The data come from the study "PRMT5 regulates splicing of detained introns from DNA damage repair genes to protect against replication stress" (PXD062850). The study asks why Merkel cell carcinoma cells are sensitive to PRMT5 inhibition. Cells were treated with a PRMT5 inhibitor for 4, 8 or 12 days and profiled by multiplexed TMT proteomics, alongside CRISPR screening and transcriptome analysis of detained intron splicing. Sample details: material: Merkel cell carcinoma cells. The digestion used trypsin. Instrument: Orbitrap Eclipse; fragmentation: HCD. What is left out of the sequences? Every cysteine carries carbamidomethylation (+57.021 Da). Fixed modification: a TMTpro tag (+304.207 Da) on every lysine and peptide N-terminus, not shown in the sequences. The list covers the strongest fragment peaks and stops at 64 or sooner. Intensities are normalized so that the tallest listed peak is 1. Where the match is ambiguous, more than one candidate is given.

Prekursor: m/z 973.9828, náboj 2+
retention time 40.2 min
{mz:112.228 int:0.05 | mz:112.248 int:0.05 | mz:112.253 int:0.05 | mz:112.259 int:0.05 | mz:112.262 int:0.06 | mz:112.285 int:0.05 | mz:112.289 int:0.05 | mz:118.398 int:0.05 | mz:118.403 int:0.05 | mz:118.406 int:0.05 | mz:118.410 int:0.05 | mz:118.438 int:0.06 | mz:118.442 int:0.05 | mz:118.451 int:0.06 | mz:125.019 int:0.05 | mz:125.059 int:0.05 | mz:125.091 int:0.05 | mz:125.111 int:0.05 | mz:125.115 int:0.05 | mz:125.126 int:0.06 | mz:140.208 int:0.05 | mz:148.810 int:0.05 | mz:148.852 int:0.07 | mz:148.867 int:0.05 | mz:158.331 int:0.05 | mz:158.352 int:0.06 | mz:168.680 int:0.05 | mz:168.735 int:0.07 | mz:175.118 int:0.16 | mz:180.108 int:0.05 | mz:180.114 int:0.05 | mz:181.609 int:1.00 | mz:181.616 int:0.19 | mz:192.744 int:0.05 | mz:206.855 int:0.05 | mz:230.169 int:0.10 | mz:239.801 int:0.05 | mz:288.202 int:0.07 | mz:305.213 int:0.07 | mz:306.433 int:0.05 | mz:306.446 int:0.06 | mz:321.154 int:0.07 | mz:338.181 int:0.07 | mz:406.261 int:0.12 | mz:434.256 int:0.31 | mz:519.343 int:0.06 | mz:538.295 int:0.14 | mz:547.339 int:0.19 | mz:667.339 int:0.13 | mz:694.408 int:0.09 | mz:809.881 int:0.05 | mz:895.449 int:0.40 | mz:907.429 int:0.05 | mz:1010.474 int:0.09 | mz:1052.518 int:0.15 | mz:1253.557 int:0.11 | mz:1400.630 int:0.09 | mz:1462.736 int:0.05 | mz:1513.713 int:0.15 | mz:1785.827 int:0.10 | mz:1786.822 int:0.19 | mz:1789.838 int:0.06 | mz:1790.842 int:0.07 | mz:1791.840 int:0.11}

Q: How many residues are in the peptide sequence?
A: 13 residues.

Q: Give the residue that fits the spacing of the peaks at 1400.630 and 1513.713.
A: The spacing comes out at 113.083. That corresponds to leucine or isoleucine (L/I), residue mass 113.084.

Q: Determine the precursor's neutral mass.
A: Take the m/z, subtract 1.00728, multiply what remains by 2, and you get 1945.951 Da.

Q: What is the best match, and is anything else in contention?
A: ELFNEDVEEVTYR
Match confidence: 99%

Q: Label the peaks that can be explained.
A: 175.118 (y1), 305.213 (whole tag), 321.154 (y2-NH3), 338.181 (y2), 406.261 (a1), 434.256 (b1), 519.343 (a2), 538.295 (y4), 547.339 (b2), 667.339 (y5), 694.408 (b3), 895.449 (y7), 1010.474 (y8), 1052.518 (b6), 1253.557 (y10), 1400.630 (y11), 1513.713 (y12)

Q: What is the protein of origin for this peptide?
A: Nuclear prelamin A recognition factor (NARF, Q9UHQ1), residues 309 to 321.

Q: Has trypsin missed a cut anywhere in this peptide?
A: No missed cleavages.

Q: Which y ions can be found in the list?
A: y1, y2, y4, y5, y7, y8, y10, y11 and y12.